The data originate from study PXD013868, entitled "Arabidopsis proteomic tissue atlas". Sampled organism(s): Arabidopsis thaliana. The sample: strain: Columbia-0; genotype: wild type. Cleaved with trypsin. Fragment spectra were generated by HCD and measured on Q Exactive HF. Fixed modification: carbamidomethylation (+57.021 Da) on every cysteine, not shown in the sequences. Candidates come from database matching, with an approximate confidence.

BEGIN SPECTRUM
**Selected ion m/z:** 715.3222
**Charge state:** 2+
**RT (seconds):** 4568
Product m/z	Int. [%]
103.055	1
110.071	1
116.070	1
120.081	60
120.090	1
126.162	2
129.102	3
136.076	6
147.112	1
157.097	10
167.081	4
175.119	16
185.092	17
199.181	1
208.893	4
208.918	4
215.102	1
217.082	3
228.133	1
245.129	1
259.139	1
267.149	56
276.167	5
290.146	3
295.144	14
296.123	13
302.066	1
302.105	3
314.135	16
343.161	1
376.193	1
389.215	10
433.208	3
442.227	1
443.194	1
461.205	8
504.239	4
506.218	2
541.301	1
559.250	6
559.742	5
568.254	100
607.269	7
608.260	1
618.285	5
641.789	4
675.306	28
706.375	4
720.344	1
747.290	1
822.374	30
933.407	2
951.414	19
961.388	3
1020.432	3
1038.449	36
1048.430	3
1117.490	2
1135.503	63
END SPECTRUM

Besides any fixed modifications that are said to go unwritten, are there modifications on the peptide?
No, nothing to report.

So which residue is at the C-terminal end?
Arginine [R].

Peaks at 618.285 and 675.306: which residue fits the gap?
The residue mass of glycine (G) is 57.021, which matches the gap of 57.021.

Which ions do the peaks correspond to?
175.12 [y1], 290.15 [y2], 389.22 [y3], 504.24 [y4], 618.29 [y5], 675.31 [y6], 822.37 [y7], 951.41 [y8], 1038.45 [y9], 1135.50 [y10], 568.25 [y10 2+], 641.79 [y11 2+], 295.14 [b2], 933.41 [y8-H2O], 1020.43 [y9-H2O], 1117.49 [y10-H2O], 559.25 [y10-H2O 2+], 559.74 [y10-NH3 2+], 267.15 [a2], 157.10 [internal PS-CO], 167.08 [internal PS-H2O], 185.09 [internal PS], 215.10 [internal DV], 217.08 [internal SE], 245.13 [internal FP], 296.12 [internal PSE-H2O], 314.14 [internal PSE], 461.21 [internal FPSE], 120.08 [Imm-F]

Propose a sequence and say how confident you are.
FFPSEFGNDVDR
Confidence in the match: 0.99

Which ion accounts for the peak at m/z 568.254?
For m/z 568.254, the assignment is y10 2+: the last 10 residues (PSEFGNDVDR), charge 2+.

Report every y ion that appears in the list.
y1, y2, y3, y4, y5, y6, y7, y8, y9, y10 and y11.

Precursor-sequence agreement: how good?
Expected m/z 715.3228; deviation -0.8 ppm.

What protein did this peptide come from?
Phenylcoumaran benzylic ether reductase 1 (PCBER1, Q9T030), residues 108 to 119; number of other genes with the same peptide: 3.